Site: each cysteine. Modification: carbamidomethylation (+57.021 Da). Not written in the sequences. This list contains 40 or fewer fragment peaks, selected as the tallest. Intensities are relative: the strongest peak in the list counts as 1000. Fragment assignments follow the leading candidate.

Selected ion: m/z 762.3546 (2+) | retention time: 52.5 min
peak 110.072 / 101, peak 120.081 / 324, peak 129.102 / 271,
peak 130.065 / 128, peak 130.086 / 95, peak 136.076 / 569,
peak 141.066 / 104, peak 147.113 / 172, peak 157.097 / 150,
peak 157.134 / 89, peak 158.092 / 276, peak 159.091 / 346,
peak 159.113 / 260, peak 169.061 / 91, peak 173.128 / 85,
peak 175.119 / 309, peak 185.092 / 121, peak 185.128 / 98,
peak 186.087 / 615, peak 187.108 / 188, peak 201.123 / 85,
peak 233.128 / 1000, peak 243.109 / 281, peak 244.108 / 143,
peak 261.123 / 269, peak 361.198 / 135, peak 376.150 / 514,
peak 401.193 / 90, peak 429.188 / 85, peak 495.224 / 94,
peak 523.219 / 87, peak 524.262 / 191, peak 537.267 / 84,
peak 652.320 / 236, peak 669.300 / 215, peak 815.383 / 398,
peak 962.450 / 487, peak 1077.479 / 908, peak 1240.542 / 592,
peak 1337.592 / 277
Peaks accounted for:
mz,ion
175.12,y1
361.20,y2
524.26,y3
652.32,y4
815.38,y5
962.45,y6
1077.48,y7
1240.54,y8
1337.59,y9
669.30,y9^2+
187.11,b2
158.09,y1-NH3
159.11,a2
157.10,SP-CO internal
185.09,SP internal
233.13,PY-CO internal
261.12,PY internal
376.15,PYD internal
523.22,PYDF internal
120.08,F immonium
136.08,Y immonium
159.09,W immonium
Peptide: VSPYDFYQYWR (almost certain)
Molecular formula: C75H94N16O19 | Matched intensity: 74% | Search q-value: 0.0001 | From protein: Tyrosine--tRNA ligase (tyrS, F4LR34) | Species: Tepidanaerobacter acetatoxydans | Observed mass: 1522.695 Da | Residues whose order the peaks leave open: V1-S2

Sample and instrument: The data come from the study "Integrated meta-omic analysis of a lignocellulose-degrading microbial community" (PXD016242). Sample details: organism: SEM1b microbial consortium (Ruminiclostridium thermocellum, Coprothermobacter proteolyticus, Methanothermobacter thermautotrophicus and others); material: cells from culture; medium: spruce cellulose medium; time: 23 h. Proteins were digested with trypsin. Spectra from Q Exactive, fragmentation method HCD.